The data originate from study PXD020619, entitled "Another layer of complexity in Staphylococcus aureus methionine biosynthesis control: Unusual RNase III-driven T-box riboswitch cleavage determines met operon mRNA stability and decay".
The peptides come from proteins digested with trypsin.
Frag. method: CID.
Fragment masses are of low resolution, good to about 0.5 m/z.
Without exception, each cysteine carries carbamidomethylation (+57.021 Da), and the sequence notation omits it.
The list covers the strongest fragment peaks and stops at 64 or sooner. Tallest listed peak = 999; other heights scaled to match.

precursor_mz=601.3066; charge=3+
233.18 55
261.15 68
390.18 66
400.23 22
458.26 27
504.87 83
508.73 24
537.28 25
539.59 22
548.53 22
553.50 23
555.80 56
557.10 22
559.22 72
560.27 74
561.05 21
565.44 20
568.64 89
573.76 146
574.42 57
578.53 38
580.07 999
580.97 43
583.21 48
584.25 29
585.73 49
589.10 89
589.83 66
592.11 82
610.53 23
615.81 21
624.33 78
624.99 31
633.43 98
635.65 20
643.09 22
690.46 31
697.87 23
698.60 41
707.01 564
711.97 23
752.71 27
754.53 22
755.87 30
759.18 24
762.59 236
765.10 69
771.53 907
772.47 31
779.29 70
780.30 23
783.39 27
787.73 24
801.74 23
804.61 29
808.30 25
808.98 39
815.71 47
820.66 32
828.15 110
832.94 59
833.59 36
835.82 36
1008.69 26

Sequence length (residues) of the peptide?
Residues: 15.

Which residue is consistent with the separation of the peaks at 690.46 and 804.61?
Observed 114.15, residue mass 114.04, matched to asparagine (N).

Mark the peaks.
553.50 = y5, 690.46 = y6, 804.61 = y7, 1008.69 = y9, 504.87 = y9(2+), 568.64 = y10(2+), 633.43 = y11(2+), 707.01 = y12(2+), 771.53 = y13(2+), 828.15 = y14(2+), 261.15 = b2, 390.18 = b3, 537.28 = b4, 762.59 = y13-H2O(2+), 233.18 = a2

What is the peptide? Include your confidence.
1) M[Oxidation]LEFEQGFNHLATLK[Label:13C(6)15N(2)], probability 99%

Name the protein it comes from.
Cell division protein FtsZ (ftsZ, P0A031), residues 1 to 15; it is shared, with other genes numbering 1.

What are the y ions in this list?
y5, y6, y7, y9, y10, y11, y12, y13 and y14.

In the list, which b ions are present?
b2, b3 and b4.

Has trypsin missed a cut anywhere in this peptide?
No missed cleavages.